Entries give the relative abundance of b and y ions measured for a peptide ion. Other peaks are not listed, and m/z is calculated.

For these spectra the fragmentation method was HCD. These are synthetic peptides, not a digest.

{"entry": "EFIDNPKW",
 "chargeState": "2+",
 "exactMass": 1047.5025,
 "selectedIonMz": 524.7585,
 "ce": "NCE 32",
 "peaks": {"205.097": [610, "y1"], "277.118": [280, "b2"], "333.192": [300, "y2"], "386.703": [60, "y6(2+)"], "430.245": [1000, "y3"], "544.288": [330, "y4"], "659.315": [990, "y5"], "772.399": [710, "y6"], "919.467": [70, "y7"]}}

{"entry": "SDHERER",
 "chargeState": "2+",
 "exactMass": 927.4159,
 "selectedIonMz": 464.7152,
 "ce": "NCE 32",
 "peaks": {"175.119": [160, "y1"], "304.162": [30, "y2"], "340.125": [40, "b3"], "363.686": [1000, "y5(2+)"], "377.659": [10, "b6(2+)"], "421.199": [20, "y6(2+)"], "460.263": [40, "y3"], "469.168": [20, "b4"], "589.305": [10, "y4"], "754.311": [50, "b6"]}}

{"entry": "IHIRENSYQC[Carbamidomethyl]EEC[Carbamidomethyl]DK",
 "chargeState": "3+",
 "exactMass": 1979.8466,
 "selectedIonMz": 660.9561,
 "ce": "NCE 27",
 "peaks": {"147.113": [40, "y1"], "251.150": [270, "b2"], "262.140": [40, "y2"], "364.234": [40, "b3"], "382.214": [40, "b6(2+)"], "420.647": [50, "y6(2+)"], "422.170": [80, "y3"], "425.730": [170, "b7(2+)"], "484.676": [50, "y7(2+)"], "507.262": [120, "b8(2+)"], "551.213": [70, "y4"], "566.208": [30, "y8(2+)"], "571.291": [260, "b9(2+)"], "651.306": [70, "b10(2+)"], "680.256": [100, "y5"], "715.828": [50, "b11(2+)"], "763.421": [40, "b6"], "780.349": [40, "b12(2+)"], "809.317": [150, "y12(2+)"], "840.286": [350, "y6"], "850.453": [100, "b7"], "865.859": [1000, "y13(2+)"], "917.878": [50, "b14(2+)"], "934.389": [180, "y14(2+)"], "968.345": [170, "y7"], "1013.516": [100, "b8"], "1131.408": [30, "y8"], "1141.575": [50, "b9"], "1218.440": [10, "y9"]}}

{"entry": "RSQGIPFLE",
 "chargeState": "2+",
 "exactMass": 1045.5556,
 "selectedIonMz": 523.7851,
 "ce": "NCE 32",
 "peaks": {"148.060": [310, "y1"], "261.145": [270, "y2"], "271.656": [60, "b5(2+)"], "320.182": [190, "b6(2+)"], "408.213": [20, "y3"], "429.220": [130, "b4"], "505.266": [190, "y4"], "542.305": [960, "b5"], "786.426": [1000, "b7"], "899.510": [200, "b8"]}}

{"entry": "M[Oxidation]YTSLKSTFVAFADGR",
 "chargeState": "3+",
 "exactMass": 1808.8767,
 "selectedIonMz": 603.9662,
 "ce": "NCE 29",
 "peaks": {"175.119": [67, "y1"], "232.140": [350, "y2"], "283.140": [50, "y5(2+)"], "311.106": [167, "b2"], "318.659": [17, "y6(2+)"], "347.167": [117, "y3"], "412.154": [67, "b3"], "418.204": [333, "y4"], "538.260": [33, "b9(2+)"], "565.273": [733, "y5"], "587.794": [33, "b10(2+)"], "599.814": [67, "y11(2+)"], "612.270": [50, "b5"], "636.310": [1000, "y6"], "656.356": [33, "y12(2+)"], "699.872": [83, "y13(2+)"], "735.378": [333, "y7"], "740.365": [50, "b6"], "750.396": [267, "y14(2+)"], "831.928": [50, "y15(2+)"], "882.447": [100, "y8"], "928.444": [67, "b8"], "983.495": [33, "y9"], "1070.526": [100, "y10"], "1075.513": [167, "b9"], "1174.581": [33, "b10"], "1198.621": [17, "y11"], "1245.618": [33, "b11"]}}

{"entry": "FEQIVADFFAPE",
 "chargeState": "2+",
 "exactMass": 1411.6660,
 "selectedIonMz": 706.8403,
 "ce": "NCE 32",
 "peaks": {"148.060": [10, "y1"], "245.113": [1000, "y2"], "277.118": [40, "b2"], "316.150": [80, "y3"], "405.177": [120, "b3"], "518.261": [40, "b4"], "617.329": [30, "b5"], "688.366": [10, "b6"], "803.393": [20, "b7"], "950.462": [30, "b8"]}}

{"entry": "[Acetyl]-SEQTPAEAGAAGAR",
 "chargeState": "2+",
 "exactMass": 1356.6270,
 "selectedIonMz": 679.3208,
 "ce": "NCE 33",
 "peaks": {"130.050": [80, "b1"], "175.119": [50, "y1"], "246.156": [10, "y2"], "259.092": [40, "b2"], "303.178": [50, "y3"], "374.215": [40, "y4"], "387.151": [100, "b3"], "435.725": [120, "y10(2+)"], "445.252": [30, "y5"], "486.249": [30, "y11(2+)"], "488.199": [140, "b4"], "502.273": [130, "y6"], "573.310": [200, "y7"], "702.353": [130, "y8"], "773.390": [100, "y9"], "870.443": [1000, "y10"], "971.490": [130, "y11"], "1099.549": [10, "y12"]}}

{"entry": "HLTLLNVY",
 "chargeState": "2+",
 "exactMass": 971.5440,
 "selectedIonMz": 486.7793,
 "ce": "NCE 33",
 "peaks": {"182.081": [710, "y1"], "251.150": [390, "b2"], "281.150": [120, "y2"], "289.687": [30, "b5(2+)"], "352.198": [190, "b3"], "396.242": [30, "b7(2+)"], "465.282": [580, "b4"], "578.366": [510, "b5"], "692.409": [1000, "b6"], "791.477": [110, "b7"]}}

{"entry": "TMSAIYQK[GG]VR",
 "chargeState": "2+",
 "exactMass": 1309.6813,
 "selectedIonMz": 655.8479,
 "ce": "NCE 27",
 "peaks": {"175.119": [180, "y1"], "233.095": [280, "b2"], "274.187": [70, "y2"], "320.127": [110, "b3"], "391.165": [180, "b4"], "460.769": [50, "y6(2+)"], "504.249": [80, "b5"], "516.325": [120, "y3"], "539.804": [90, "y8(2+)"], "644.384": [280, "y4"], "807.447": [1000, "y5"], "920.531": [440, "y6"], "991.568": [240, "y7"], "1078.600": [760, "y8"]}}

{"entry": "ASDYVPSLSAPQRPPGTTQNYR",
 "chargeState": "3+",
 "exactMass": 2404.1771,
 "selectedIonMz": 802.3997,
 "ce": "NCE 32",
 "peaks": {"175.119": [20, "y1"], "274.103": [110, "b3"], "437.167": [60, "b4"], "536.235": [20, "b5"], "707.863": [60, "y12(2+)"], "743.381": [30, "y13(2+)"], "786.898": [80, "y14(2+)"], "843.440": [30, "y15(2+)"], "886.956": [40, "y16(2+)"], "913.458": [20, "b18(2+)"], "935.482": [1000, "y17(2+)"], "985.016": [50, "y18(2+)"], "1033.506": [40, "y9"], "1034.508": [20, "b20(2+)"], "1066.548": [20, "y19(2+)"]}}

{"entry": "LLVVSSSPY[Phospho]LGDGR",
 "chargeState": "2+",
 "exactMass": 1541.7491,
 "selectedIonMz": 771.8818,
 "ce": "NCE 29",
 "peaks": {"175.119": [20, "y1"], "227.175": [780, "b2"], "232.140": [210, "y2"], "326.244": [610, "b3"], "347.167": [20, "y3"], "404.189": [50, "y4"], "425.312": [90, "b4"], "429.181": [120, "y7(2+)"], "472.697": [50, "y8(2+)"], "512.344": [40, "b5"], "517.273": [40, "y5"], "559.729": [40, "y10(2+)"], "658.798": [10, "y12(2+)"], "857.355": [750, "y7"], "944.387": [280, "y8"], "1031.419": [410, "y9"], "1118.451": [1000, "y10"], "1217.520": [540, "y11"], "1316.588": [140, "y12"]}}